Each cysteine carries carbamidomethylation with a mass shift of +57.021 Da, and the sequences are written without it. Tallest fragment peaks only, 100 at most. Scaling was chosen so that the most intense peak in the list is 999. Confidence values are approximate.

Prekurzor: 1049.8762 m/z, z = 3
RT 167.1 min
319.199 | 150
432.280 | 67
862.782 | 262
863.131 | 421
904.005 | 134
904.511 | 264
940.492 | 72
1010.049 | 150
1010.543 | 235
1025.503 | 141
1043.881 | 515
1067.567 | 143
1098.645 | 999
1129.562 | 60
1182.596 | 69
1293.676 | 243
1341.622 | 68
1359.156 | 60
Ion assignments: 319.199 y3 +ATK, 432.280 y4 +I, 1098.645 y12, 904.005 y20²⁺, 1010.049 y22²⁺ +PN[Deamidated], 1293.676 y27²⁺, 1129.562 b10, 1341.622 b12 +PN[Deamidated], 1025.503 b20²⁺, 1043.881 parent-H2O³⁺, 904.511 y20²⁺ 13C, 1010.543 y22²⁺ 13C
Match: ELGFDPEKVNPN[Deamidated]GSGISLGHPVGATGAIIATK (confidence 60%)
Precursor neutral mass: 3146.607 Da

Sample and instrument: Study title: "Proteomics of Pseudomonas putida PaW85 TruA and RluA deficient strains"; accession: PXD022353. Derived from Pseudomonas putida KT2440. Cleaved with trypsin. The instrument was LTQ Orbitrap XL.